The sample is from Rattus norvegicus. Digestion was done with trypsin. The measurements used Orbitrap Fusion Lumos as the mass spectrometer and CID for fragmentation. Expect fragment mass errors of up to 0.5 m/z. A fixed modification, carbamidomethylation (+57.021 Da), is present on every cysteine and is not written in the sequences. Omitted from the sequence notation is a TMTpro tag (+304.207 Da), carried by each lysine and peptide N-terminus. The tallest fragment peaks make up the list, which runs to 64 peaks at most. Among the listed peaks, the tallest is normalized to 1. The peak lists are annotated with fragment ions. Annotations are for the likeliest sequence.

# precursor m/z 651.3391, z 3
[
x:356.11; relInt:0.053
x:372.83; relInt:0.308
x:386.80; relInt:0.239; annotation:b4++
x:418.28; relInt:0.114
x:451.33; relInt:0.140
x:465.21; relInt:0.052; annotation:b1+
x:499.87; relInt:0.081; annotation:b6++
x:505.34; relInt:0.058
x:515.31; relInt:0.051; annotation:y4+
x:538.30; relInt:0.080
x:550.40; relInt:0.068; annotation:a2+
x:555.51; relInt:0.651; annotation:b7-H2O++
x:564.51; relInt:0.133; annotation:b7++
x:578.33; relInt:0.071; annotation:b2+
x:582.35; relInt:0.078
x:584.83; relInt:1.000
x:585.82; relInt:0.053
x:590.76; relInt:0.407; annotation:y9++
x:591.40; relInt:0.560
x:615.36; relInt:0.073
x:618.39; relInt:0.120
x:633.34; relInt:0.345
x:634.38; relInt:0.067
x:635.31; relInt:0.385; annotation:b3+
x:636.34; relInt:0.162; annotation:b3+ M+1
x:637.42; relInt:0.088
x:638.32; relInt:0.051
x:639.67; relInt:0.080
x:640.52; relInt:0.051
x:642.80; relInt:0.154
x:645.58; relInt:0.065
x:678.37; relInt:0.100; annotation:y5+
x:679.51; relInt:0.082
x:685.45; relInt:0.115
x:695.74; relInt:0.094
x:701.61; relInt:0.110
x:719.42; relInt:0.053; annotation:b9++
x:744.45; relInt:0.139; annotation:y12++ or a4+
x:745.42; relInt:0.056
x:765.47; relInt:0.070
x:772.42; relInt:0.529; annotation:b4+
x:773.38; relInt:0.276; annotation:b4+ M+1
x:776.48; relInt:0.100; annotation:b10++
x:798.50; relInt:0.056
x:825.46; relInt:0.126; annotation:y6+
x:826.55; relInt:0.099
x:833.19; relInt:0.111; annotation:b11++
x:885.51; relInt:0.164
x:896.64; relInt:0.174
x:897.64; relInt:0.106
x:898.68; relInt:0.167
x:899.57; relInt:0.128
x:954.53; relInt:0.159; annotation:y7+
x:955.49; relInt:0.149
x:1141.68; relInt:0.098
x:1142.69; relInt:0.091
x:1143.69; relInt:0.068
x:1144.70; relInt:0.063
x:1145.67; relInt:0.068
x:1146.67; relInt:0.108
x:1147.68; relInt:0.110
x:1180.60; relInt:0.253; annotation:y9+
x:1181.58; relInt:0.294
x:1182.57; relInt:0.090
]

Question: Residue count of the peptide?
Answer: The peptide has 13 residues.

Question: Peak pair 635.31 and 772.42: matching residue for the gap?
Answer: The observed gap, 137.11, agrees with the residue mass of histidine (H), 137.06.

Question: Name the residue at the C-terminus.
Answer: Arginine, R.

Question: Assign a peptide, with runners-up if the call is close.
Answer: CLGHPEEFYNLLR
Confidence in the match: 99%